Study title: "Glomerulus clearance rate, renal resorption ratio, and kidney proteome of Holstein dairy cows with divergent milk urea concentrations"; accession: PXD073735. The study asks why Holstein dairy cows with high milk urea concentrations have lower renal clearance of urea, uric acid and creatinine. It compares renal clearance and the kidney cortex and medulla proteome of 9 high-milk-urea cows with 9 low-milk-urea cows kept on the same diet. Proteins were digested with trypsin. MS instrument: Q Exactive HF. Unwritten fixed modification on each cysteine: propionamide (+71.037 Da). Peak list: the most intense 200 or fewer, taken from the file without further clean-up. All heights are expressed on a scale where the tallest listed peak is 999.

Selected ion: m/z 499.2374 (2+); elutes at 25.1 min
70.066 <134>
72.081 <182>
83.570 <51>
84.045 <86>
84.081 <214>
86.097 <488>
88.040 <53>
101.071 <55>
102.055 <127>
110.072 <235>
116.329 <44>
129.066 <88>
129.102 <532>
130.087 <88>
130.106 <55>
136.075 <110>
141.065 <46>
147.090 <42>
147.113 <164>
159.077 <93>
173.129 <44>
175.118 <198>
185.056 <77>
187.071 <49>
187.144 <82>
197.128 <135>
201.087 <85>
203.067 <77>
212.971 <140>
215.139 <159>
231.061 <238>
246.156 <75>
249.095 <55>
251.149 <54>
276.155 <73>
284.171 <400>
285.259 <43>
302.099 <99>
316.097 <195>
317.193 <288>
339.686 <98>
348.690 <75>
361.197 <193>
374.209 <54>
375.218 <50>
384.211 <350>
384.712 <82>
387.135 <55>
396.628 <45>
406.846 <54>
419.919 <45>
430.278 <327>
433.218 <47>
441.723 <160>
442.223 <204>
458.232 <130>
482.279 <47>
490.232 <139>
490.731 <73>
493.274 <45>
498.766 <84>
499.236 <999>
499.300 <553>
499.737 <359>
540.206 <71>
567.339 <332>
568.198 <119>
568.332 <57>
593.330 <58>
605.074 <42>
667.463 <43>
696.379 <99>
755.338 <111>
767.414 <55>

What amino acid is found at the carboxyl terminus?
Arginine [R].

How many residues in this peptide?
Residues: 9.

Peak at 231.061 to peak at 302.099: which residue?
A gap of 71.038 fits alanine (A), residue mass 71.037.

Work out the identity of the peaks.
{"175.118": "y1", "246.156": "y2", "317.193": "y3", "430.278": "y4", "567.339": "y5", "284.171": "y5++", "696.379": "y6", "348.690": "y6++", "767.414": "y7", "384.211": "y7++", "441.723": "y8++", "231.061": "b2", "302.099": "b3", "568.198": "b5", "339.686": "y6-H2O++", "88.040": "a1", "203.067": "a2", "540.206": "a5", "490.232": "prec-H2O++", "499.236": "prec++", "159.077": "DA-CO internal", "187.071": "DA internal", "201.087": "AE internal", "251.149": "HL internal", "84.045": "Imm-E-H2O", "86.097": "Imm-L/I", "102.055": "Imm-E", "110.072": "Imm-H", "384.712": "y7++ isotope", "490.731": "prec-H2O++ isotope", "499.737": "prec++ isotope"}

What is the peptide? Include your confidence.
DDAEHLAAR 0.99

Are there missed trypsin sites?
Zero missed sites.

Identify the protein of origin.
Lambda-crystallin homolog (CRYL1, Q8SPX7), residues 293 to 301.